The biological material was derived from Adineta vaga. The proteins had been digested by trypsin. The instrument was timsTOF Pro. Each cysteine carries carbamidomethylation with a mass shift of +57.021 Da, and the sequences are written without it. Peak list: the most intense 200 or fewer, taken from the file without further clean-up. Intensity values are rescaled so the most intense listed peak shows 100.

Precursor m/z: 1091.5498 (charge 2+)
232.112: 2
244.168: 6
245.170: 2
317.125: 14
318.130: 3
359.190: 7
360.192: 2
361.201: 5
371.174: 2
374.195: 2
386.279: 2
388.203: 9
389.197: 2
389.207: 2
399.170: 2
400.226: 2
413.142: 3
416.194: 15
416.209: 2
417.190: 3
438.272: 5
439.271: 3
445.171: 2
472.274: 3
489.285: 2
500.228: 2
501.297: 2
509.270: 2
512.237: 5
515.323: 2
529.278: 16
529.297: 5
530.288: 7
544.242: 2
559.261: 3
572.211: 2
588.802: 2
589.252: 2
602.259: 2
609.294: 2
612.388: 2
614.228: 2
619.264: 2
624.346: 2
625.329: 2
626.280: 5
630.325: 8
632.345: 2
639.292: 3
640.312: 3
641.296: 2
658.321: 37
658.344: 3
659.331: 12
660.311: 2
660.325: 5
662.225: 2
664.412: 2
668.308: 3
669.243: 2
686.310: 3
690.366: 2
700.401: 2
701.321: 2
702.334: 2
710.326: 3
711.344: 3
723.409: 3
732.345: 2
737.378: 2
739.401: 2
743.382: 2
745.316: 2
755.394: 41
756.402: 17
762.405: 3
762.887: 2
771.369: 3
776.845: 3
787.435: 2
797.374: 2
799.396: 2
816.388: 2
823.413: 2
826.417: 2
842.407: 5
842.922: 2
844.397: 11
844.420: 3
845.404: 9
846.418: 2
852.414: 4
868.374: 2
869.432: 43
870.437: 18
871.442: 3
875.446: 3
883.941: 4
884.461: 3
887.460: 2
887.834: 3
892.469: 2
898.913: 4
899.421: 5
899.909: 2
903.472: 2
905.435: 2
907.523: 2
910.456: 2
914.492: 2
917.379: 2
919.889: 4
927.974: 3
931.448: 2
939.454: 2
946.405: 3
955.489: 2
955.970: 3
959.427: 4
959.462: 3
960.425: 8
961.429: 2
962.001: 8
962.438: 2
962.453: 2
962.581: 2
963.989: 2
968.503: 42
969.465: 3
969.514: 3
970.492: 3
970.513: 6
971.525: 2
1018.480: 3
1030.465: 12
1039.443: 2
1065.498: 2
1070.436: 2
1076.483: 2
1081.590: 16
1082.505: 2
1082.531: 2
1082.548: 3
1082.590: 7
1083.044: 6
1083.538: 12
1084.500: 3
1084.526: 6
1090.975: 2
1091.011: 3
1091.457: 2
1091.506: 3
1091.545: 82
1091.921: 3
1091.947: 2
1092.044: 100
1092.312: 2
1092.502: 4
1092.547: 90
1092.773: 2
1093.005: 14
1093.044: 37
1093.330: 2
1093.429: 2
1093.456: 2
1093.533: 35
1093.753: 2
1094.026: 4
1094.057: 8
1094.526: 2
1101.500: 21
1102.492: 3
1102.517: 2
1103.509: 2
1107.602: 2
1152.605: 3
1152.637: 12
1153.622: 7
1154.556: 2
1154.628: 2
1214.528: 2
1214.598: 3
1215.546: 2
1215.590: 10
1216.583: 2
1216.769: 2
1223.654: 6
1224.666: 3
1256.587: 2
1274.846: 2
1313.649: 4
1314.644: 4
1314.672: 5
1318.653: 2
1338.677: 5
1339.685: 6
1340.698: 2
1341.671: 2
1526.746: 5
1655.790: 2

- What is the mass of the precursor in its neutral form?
  2181.085 Da, which is the difference m/z − 1.00728 multiplied by 2.

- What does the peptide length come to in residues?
  20 residues.

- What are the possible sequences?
  CVGVLEWDAAIVNPEGIDPK (0.99)

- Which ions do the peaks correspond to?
  y2 244.168
y3 359.190
y4 472.274
y5 529.297
y6 658.344
y7 755.394
y8 869.432
y9 968.503
y10 1081.590
y11 1152.637
y12 1223.654
y13 1338.677
y14++ 762.887
y16++ 883.941
y18++ 962.001
b3 317.125
b4 416.194
b5 529.278
b6 658.321
b7 844.397
b8 959.427
b9 1030.465
b10 1101.500
b11 1214.598
b12 1313.649
y7-H2O 737.378
y8-NH3 852.414
y16-NH3++ 875.446
b6-H2O 640.312
a2 232.112
a4 388.203
a6 630.325
parent-H2O++ 1082.548
parent-NH3++ 1083.044
parent++ 1091.545
internal-PEGID 512.237
internal-LEWD 544.242
y2 isotope 245.170
b3 isotope 318.130
y3 isotope 360.192
a4 isotope 389.207
y7 isotope 756.402
b7 isotope 845.404
y8 isotope 870.437
y8 2nd isotope 871.442
y9 isotope 969.514
parent-NH3++ isotope 1083.538
parent++ isotope 1092.044
parent++ 2nd isotope 1092.547
parent++ 3rd isotope 1093.044
y12 isotope 1224.666
b12 isotope 1314.644
y13 isotope 1339.685
y13 2nd isotope 1340.698

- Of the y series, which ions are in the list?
  y2, y3, y4, y5, y6, y7, y8, y9, y10, y11, y12, y13, y14, y16 and y18.

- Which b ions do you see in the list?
  b3, b4, b5, b6, b7, b8, b9, b10, b11 and b12.

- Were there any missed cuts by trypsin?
  None present.

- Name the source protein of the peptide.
  glutamate dehydrogenase [NAD(P)(+)] (EDS130_LOCUS8213, A0A813XEH8, Adineta ricciae), residues 307 to 326; it is shared, with other genes numbering 1.